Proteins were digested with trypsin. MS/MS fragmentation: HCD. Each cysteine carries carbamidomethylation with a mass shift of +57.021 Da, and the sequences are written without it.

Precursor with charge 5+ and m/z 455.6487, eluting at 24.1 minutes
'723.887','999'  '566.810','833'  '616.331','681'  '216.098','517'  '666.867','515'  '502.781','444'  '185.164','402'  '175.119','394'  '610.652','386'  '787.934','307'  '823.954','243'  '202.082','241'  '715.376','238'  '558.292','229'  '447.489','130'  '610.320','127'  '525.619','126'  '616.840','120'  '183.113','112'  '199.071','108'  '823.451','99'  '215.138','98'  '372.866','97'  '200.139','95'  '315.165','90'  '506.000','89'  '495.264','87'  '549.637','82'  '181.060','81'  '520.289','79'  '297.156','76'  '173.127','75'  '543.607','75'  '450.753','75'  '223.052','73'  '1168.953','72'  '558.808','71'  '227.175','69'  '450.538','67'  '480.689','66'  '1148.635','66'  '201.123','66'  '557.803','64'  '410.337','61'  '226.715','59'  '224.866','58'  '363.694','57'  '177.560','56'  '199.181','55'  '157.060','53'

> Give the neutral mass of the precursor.
2273.207 Da, obtained as 5 × (m/z − 1.00728).

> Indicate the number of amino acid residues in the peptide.
It has 20 residues.

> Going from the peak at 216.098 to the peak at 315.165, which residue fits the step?
The observed gap, 99.067, agrees with the residue mass of valine (V), 99.068.

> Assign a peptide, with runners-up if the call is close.
SQVISNAKNTVQGFKRFHGR - confident

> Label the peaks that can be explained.
175.119 -> y_1, 502.781 -> y_8 2+, 566.810 -> y_9 2+, 666.867 -> y_11 2+, 723.887 -> y_12 2+, 787.934 -> y_13 2+, 823.451 -> y_14 2+, 616.331 -> y_16 3+, 216.098 -> b_2, 315.165 -> b_3, 558.292 -> y_9-NH3 2+, 715.376 -> y_12-NH3 2+, 199.071 -> b_2-NH3, 297.156 -> b_3-H2O, 173.127 -> IS-CO internal, 183.113 -> IS-H2O internal, 200.139 -> AK internal, 201.123 -> IS internal, 202.082 -> SN internal

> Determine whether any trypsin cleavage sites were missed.
Missed cleavage count: 3; located after K8, K15 and R16.